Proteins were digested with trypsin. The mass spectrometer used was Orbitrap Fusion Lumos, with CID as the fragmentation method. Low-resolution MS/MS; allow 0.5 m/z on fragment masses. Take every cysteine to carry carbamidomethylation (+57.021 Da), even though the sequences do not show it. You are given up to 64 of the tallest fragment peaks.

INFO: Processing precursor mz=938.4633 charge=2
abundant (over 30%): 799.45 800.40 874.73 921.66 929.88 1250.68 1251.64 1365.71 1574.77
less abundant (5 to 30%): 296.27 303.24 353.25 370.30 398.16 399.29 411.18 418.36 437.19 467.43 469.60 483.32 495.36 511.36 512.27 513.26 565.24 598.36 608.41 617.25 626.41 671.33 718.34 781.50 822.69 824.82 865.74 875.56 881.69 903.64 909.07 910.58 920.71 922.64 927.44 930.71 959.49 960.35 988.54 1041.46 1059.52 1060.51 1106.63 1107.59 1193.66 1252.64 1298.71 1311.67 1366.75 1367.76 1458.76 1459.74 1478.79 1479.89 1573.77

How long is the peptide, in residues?
17 residues in total.

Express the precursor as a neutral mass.
A neutral mass of 1874.912 Da follows from (m/z − 1.00728) × 2.

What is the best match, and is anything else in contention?
GGLGLLDGSFCPHFDRK
Confidence: near certain, 99%
Lower-ranked matches: n/a

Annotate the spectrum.
- 1250.68: y10
- 1251.64: y10 M+1
- 799.45: y6
- 929.88: precursor-H2O^2
- 800.40: y6 M+1
- 1365.71: y11
- 1574.77: y13-NH3
- 1573.77: b15
- 1366.75: y11 M+1
- 959.49: y7
- 303.24: y2
- 626.41: b7
- 370.30: a5
- 960.35: y7 M+1
- 881.69: y15^2
- 1059.52: b11-H2O
- 1106.63: y8
- 608.41: b7-H2O
- 483.32: a6
- 1107.59: y8 M+1
- 398.16: b5
- 1459.74: b14 M+1
- 1458.76: b14
- 598.36: a7
- 781.50: y6-H2O
- 1193.66: y9
- 1311.67: b13
- 1060.51: b11-H2O M+1
- 418.36: y3
- 511.36: b6
- 565.24: y4
- 1478.79: y12

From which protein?
Peptidase S51 (H641_06925, U1FAE4), residues 151 to 167; it is shared, with other genes numbering 1.

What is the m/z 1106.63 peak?
The ion at m/z 1106.63 is y8, corresponding to the last 8 residues (FCPHFDRK), charge 1+.

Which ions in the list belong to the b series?
b5, b6, b7, b13, b14 and b15.